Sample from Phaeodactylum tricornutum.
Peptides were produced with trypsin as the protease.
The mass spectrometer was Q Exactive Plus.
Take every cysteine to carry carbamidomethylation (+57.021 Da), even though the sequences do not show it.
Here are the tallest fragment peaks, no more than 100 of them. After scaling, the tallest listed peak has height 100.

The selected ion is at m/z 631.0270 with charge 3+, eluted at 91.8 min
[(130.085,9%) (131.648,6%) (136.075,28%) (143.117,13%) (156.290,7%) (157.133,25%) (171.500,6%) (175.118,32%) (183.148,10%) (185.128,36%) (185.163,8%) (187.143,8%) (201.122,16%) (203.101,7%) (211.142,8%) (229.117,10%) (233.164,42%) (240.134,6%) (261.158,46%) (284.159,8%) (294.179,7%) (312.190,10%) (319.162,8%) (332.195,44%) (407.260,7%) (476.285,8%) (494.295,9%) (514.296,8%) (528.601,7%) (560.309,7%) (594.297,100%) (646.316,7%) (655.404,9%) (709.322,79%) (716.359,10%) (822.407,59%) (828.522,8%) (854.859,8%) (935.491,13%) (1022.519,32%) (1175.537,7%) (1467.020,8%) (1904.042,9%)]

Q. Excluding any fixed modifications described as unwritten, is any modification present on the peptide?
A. Nope.

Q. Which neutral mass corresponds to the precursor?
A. M = (m/z − 1.00728) × 3 = 1890.059 Da.

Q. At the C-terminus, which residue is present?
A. Arginine [R].

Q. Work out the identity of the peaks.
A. 175.12 y1 +R; 594.30 y5; 709.32 y6 +D; 822.41 y7 +L; 935.49 y8 +I; 1022.52 y9 +S; 261.16 b2 +FL; 332.20 b3 +A; 233.16 a2; 157.13 int. LA-CO; 183.15 int. LP-CO; 185.13 int. LA; 201.12 int. IS; 211.14 int. LP; 229.12 int. LD; 294.18 int. PLT-H2O; 312.19 int. PLT

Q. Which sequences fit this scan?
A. FLALPLTISILDGSFQR (very high)